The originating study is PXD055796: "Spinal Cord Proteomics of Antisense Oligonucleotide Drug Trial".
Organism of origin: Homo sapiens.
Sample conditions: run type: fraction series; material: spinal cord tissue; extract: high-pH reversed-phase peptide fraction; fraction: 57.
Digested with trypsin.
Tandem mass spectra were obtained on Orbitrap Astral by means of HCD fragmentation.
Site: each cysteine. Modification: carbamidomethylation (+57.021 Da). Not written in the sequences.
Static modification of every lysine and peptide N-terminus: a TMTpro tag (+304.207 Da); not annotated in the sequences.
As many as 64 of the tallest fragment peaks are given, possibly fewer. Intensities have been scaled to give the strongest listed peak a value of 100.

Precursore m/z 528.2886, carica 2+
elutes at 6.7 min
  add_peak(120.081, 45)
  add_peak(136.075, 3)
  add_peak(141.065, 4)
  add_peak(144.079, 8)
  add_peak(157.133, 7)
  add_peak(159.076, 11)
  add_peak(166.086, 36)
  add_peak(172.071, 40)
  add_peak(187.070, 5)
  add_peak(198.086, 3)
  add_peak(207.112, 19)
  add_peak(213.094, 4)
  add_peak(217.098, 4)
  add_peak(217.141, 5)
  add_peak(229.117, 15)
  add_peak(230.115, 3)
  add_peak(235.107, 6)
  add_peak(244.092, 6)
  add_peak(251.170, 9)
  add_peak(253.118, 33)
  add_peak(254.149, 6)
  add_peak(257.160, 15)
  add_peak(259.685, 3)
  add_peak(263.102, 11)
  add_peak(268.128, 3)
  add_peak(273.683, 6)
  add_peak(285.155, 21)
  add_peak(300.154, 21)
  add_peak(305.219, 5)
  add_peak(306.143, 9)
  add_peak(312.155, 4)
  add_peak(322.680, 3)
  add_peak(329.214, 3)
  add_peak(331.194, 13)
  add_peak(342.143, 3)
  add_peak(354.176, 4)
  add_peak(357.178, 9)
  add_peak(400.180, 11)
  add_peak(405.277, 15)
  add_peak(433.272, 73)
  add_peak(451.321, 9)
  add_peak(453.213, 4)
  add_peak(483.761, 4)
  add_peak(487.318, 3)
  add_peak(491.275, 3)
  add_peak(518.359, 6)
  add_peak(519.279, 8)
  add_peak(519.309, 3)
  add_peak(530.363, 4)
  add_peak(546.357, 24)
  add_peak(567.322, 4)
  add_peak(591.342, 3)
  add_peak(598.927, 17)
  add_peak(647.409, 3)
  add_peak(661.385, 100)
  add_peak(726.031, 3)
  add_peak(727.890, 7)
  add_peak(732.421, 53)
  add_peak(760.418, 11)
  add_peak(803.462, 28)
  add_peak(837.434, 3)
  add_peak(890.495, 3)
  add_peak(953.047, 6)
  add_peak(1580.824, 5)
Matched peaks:
166.086  y1+ +F
253.118  y2+ +S
433.272  b1+ +Q
546.357  b2+ +I
661.385  b3+ +D
732.421  b4+ +A
803.462  b5+ +A
890.495  b6+ +S
235.107  y2-H2O+
306.143  y3-H2O+
405.277  a1+
518.359  a2+
519.279  precursor-H2O++
141.065  int. AS-H2O
159.076  int. AS
187.070  int. DA
229.117  int. ID
230.115  int. AAS
300.154  int. IDA
120.081  Imm-F
Possible identities:
* QIDAASF: high, 99%
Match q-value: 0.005; Source protein: Saccharopine dehydrogenase-like oxidoreductase (SCCPDH, Q8NBX0); Protein's organism: Homo sapiens; Measured neutral mass: 1054.563 Da; Peptide ends: one end was not made by the enzyme